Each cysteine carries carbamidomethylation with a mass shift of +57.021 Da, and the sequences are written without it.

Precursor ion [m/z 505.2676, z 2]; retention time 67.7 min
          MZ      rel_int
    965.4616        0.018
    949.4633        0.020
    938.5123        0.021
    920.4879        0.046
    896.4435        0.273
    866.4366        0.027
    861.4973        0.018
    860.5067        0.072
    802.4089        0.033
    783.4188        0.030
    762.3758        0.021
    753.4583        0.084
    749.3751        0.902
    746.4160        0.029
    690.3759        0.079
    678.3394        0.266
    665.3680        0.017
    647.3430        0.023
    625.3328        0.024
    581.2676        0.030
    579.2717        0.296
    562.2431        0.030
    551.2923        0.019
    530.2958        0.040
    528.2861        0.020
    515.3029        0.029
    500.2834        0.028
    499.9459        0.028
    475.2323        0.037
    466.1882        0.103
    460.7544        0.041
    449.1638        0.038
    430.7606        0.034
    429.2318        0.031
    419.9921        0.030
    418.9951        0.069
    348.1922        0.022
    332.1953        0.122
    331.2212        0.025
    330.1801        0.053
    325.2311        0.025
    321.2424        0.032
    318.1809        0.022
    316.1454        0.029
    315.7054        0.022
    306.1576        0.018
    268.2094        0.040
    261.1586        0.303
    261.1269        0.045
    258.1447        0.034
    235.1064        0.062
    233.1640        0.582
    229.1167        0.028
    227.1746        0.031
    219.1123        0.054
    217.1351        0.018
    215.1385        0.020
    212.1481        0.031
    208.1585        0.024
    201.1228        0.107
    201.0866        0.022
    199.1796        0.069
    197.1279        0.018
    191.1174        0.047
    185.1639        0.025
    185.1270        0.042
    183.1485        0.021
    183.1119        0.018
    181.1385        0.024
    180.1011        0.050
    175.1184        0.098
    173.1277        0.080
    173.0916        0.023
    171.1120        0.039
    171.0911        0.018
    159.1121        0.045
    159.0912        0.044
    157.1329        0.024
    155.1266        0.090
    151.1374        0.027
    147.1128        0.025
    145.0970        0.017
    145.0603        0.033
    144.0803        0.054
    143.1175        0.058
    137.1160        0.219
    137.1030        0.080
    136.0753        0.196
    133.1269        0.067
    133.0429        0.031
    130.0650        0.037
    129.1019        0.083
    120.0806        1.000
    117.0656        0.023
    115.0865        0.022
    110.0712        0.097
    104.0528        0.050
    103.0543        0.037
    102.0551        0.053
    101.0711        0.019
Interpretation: IFAVLCMR (99%)
Modified residues: only the fixed ones
Molecular formula: C45H76N12O10S2
Theoretical neutral mass: 1008.5249 Da
Precursor error: -4.2 ppm
Explained intensity: 56%
Bonds covered: 7 of 7
Protein match: AF4/FMR2 family member 1 (AFF1, P51825)
Position in protein: 1046-1053
Protein's organism: Homo sapiens
Annotated peaks:
120.0806 F immonium
749.3751 y6+
233.1640 a2+
261.1586 b2+
579.2717 y4+
896.4435 y7+
678.3394 y5+
332.1953 b3+
466.1882 y3+
175.1184 y1+
143.1175 internal-AV-CO
219.1123 internal-FA
104.0528 M immonium
191.1174 internal-FA-CO
171.1120 internal-AV
449.1638 y3-NH3+
133.0429 C(cam) immonium
562.2431 y4-NH3+
318.1809 internal-FAV
306.1576 y2+

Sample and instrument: Species of origin: Homo sapiens. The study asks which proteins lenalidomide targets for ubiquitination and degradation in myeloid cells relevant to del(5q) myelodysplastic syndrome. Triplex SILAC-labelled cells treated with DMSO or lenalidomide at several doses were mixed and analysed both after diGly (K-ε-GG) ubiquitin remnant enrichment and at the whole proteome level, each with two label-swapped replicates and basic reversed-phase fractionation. Sample details: extract: whole proteome; method: triplex SILAC (light/medium/heavy), basic reversed-phase fractionation, Q Exactive; silac mix: light lenalidomide 1 uM, medium lenalidomide 10 uM, heavy DMSO; fraction: 12. Protease for the digest: trypsin. The method of fragmentation was HCD.